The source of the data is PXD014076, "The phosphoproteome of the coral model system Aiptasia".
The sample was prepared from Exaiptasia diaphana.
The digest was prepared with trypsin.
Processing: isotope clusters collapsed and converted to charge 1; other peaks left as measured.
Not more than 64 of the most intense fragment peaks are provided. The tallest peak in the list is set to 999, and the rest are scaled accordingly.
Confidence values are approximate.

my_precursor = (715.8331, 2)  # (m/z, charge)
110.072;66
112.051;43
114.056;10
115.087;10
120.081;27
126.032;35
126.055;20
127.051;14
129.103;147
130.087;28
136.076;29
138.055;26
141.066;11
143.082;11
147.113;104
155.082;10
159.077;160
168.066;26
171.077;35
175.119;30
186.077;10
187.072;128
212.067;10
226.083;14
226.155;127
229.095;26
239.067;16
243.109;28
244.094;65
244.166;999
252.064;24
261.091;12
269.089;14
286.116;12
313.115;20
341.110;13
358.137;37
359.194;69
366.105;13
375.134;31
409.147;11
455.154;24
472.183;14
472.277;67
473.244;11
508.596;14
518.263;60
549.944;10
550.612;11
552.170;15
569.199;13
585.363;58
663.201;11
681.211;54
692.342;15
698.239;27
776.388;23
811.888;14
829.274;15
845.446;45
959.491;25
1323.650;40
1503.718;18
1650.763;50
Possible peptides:
- DAGNNNEMIIDPK [99%]
Molecular formula: C58H95N17O23S | Calculated mass: 1429.6507 Da | Error: +0.6 ppm | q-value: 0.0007 | Source protein: Dystrophin (A0A913YBN7) | Residues: 1301-1313 | Neutral mass: 1429.652 Da | Order taken from the database: D1-A2, E7-M8
Ions assigned: 244.166 y2, 159.077 a2, 129.103 y1-H2O, 187.072 b2, 226.155 y2-H2O, 147.113 y1, 359.194 y3, 472.277 y4, 244.094 b3, 585.363 y5, 845.446 y7, 358.137 b4, 375.134 int NEM, 130.087 y1-NH3, 243.109 int AGN, 698.239 b7-NH3, 229.095 int NN, 959.491 y8, 455.154 b5-NH3, 829.274 b8-NH3, 226.083 b3-H2O, 472.183 b5, 341.110 b4-NH3, 569.199 b6-NH3, 286.116 int GNN, 261.091 int EM, 473.244 int MIID